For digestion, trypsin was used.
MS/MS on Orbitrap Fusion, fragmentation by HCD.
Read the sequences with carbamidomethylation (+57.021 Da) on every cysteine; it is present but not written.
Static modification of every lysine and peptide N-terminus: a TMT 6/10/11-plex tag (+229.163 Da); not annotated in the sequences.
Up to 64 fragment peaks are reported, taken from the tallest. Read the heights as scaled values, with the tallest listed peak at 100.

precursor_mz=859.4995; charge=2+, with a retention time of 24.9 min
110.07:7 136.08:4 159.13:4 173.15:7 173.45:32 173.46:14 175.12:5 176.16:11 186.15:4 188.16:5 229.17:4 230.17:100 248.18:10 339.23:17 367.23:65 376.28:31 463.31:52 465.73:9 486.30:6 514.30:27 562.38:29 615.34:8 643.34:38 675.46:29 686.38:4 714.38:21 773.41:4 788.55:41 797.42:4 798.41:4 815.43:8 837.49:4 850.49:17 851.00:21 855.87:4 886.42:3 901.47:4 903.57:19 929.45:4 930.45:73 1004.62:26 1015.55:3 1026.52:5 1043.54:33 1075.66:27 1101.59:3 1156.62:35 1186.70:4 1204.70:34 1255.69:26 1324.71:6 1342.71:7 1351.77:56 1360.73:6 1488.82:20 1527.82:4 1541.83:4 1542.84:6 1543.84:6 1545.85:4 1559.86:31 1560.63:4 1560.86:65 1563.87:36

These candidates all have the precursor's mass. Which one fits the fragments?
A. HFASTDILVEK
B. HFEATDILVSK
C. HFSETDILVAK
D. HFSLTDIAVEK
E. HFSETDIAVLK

It is B, HFEATDILVSK. Matches among the b and y ions: 7 for A, 21 for B, 6 for C, 6 for D and 6 for E.

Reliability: almost certain, 99%
Assigned peaks: 376.28: y1, 463.31: y2, 562.38: y3, 675.46: y4, 788.55: y5, 903.57: y6, 1004.62: y7, 1075.66: y8, 1204.70: y9, 1351.77: y10, 367.23: b1, 514.30: b2, 643.34: b3, 714.38: b4, 815.43: b5, 930.45: b6, 465.73: b6(2+), 1043.54: b7, 1156.62: b8, 1255.69: b9, 1342.71: b10, 1186.70: y9-H2O, 797.42: b5-H2O, 1324.71: b10-H2O, 339.23: a1, 486.30: a2, 615.34: a3, 686.38: a4, 850.49: precursor-H2O(2+), 110.07: immonium H, 230.17: tag ion, 851.00: precursor-H2O(2+) 13C